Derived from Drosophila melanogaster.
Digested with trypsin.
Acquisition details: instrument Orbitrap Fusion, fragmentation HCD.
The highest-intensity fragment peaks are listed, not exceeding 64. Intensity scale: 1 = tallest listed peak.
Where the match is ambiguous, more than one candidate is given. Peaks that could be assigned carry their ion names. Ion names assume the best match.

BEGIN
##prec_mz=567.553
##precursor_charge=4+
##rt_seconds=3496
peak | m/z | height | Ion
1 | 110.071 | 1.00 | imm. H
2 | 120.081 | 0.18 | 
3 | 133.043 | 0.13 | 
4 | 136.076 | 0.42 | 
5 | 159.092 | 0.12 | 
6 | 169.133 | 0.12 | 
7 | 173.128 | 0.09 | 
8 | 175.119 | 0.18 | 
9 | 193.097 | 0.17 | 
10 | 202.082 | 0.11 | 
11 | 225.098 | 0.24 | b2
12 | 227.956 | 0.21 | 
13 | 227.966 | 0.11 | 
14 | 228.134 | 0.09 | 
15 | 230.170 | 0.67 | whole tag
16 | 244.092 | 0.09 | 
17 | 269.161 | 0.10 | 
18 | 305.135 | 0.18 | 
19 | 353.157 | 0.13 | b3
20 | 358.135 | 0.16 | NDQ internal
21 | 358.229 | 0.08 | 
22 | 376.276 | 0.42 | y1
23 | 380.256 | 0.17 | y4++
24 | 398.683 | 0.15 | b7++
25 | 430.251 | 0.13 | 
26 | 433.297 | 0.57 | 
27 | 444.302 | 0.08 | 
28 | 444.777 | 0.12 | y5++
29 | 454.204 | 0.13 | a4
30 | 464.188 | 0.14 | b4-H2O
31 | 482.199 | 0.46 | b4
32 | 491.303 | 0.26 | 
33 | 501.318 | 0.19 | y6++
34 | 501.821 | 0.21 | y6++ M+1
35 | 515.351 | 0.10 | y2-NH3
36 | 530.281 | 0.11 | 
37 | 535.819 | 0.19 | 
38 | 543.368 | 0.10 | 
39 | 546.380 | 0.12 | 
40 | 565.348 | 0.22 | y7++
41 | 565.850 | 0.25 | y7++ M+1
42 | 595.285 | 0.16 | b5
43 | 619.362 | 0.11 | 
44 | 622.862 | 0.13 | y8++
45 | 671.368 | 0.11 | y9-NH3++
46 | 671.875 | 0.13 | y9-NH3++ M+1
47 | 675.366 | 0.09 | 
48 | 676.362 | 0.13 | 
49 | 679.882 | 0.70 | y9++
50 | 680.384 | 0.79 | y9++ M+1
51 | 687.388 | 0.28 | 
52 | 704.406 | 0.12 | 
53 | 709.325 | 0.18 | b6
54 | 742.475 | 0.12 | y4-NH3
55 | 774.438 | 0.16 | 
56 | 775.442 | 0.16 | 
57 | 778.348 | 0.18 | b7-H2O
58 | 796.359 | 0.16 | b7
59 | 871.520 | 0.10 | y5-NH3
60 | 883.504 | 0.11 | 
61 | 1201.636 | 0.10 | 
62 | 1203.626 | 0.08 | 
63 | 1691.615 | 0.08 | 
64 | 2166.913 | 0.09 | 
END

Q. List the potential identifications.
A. HSQELNSINDQLENLRK[+229.1629]
Match probability: 0.99

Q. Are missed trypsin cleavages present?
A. 1, located after R16.

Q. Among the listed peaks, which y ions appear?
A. y1, y4, y5, y6, y7, y8 and y9.

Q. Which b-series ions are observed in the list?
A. b2, b3, b4, b5, b6 and b7.

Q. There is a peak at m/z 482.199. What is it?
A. m/z 482.199, ion b4, the first 4 residues (HSQE), charge 1+.